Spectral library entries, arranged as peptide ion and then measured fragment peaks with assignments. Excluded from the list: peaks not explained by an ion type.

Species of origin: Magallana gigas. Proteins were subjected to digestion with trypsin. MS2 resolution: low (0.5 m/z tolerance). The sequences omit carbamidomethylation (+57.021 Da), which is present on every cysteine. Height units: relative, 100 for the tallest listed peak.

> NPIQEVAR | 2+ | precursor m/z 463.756
[325.28,25.5] (b3)
[345.32,13.9] (y3)
[358.34,24.4] (y6(2+))
[406.84,62.5] (y7(2+))
[436.29,14.0] (b4-NH3)
[474.31,31.6] (y4)
[585.41,15.9] (y5-NH3)
[602.18,100.0] (y5)
[603.09,13.3] (y5+i)
[715.40,20.6] (y6)
Match probability: 99%

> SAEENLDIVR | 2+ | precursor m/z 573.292
[175.09,10.9] (y1)
[274.28,23.2] (y2)
[288.19,7.9] (b3)
[387.40,18.3] (y3)
[417.22,14.7] (b4)
[494.32,78.0] (y8(2+))
[502.31,84.6] (y4)
[503.28,20.2] (y4+i)
[513.32,6.8] (b5-H2O)
[514.18,7.7] (b5-NH3)
[529.93,8.6] (y9(2+))
[531.25,8.0] (b5)
[564.36,100.0] (prec-H2O(2+))
[615.43,29.8] (y5)
[626.30,7.9] (b6-H2O)
[627.28,21.4] (b6-NH3)
[628.24,4.2] (b6-NH3+i)
[644.25,19.1] (b6)
[645.33,5.3] (b6+i)
[729.47,49.6] (y6)
[730.45,13.7] (y6+i)
[759.45,9.6] (b7)
[855.39,8.7] (b8-NH3)
[858.46,45.7] (y7)
[859.45,14.6] (y7+i)
[872.37,12.3] (b8)
[873.46,7.9] (b8+i)
[954.42,7.9] (b9-NH3)
[970.54,4.4] (y8-NH3)
[971.48,17.2] (b9)
[972.44,7.6] (b9+i)
[987.50,24.0] (y8)
[988.52,10.7] (y8+i)
Match probability: 99%

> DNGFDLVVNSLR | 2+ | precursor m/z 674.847
[230.09,5.3] (b2)
[287.16,7.5] (b3)
[375.28,9.6] (y3)
[406.20,6.1] (a4)
[434.17,7.7] (b4)
[472.26,4.8] (y4-NH3)
[489.23,44.9] (y4)
[490.21,7.4] (y4+i)
[531.15,4.6] (b5-H2O)
[532.06,8.1] (b5-NH3 or y9(2+))
[549.19,9.3] (b5)
[571.29,7.7] (y5-NH3)
[588.29,100.0] (y5)
[589.29,15.2] (y5+i)
[644.23,6.3] (b6-H2O)
[645.23,20.2] (b6-NH3)
[646.33,5.4] (b6-NH3+i)
[662.30,21.5] (b6)
[663.38,9.4] (b6+i)
[665.66,54.5] (prec-H2O(2+))
[687.39,56.0] (y6)
[688.41,13.5] (y6+i)
[743.34,10.0] (b7-H2O)
[744.31,35.8] (b7-NH3)
[745.34,10.3] (b7-NH3+i)
[761.36,31.7] (b7)
[762.34,12.6] (b7+i)
[800.47,23.1] (y7)
[801.51,5.4] (y7+i)
[843.35,14.0] (b8-NH3)
[844.38,4.6] (b8-NH3+i)
[860.37,21.7] (b8)
[861.48,8.0] (b8+i)
[897.39,14.7] (y8-H2O)
[915.47,40.6] (y8)
[916.45,12.7] (y8+i)
[1062.49,8.3] (y9)
[1119.53,10.6] (y10)
[1120.50,5.6] (y10+i)
Match probability: 99%

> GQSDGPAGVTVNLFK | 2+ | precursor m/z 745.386
[503.34,18.0] (y4-H2O)
[521.37,14.4] (y4)
[653.18,38.5] (y13(2+))
[717.14,15.5] (y14(2+))
[721.51,40.6] (y6)
[736.19,100.0] (prec-H2O(2+))
[769.43,15.0] (b9)
[820.62,13.5] (y7)
[877.51,29.0] (y8)
[951.45,9.4] (b11-H2O)
[1045.61,20.4] (y10)
[1102.69,18.8] (y11)
[1304.80,9.9] (y13)
Match probability: 99%

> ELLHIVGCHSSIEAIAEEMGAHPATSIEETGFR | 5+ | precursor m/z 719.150
[379.26,39.5] (y3)
[480.31,27.7] (y4)
[591.29,36.4] (y5-H2O)
[609.40,44.3] (y5)
[707.81,93.5] (b19(3+))
[737.13,42.2] (y14(2+))
[738.39,100.0] (y6)
[739.52,56.3] (y6+i)
[774.26,54.6] (b14(2+))
[802.57,42.6] (y15(2+))
[830.61,86.7] (b15(2+))
[866.05,48.1] (b16(2+))
[867.17,57.9] (y16(2+))
[885.89,64.1] (b25(3+))
[995.35,70.2] (b18(2+) or b28(3+))
[1060.65,32.6] (b19(2+))
[1193.48,39.2] (b22(2+))
Match probability: 99%

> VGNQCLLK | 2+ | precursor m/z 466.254
[147.12,11.8] (y1)
[157.09,7.1] (b2)
[260.25,15.7] (y2)
[271.16,4.8] (b3)
[373.37,9.0] (y3)
[388.39,41.6] (y6(2+))
[416.89,17.4] (y7(2+))
[457.51,100.0] (prec-H2O(2+))
[533.26,24.5] (y4)
[534.34,5.9] (y4+i)
[655.27,7.1] (b6-NH3)
[661.35,16.1] (y5)
[662.42,6.2] (y5+i)
[672.33,9.4] (b6)
[768.35,17.9] (b7-NH3)
[769.33,5.7] (b7-NH3+i)
[775.40,31.1] (y6)
[776.40,11.9] (y6+i)
[785.38,20.4] (b7)
[786.39,10.0] (b7+i)
[815.38,4.5] (y7-NH3)
[832.41,48.7] (y7)
[833.41,18.4] (y7+i)
Match probability: 99%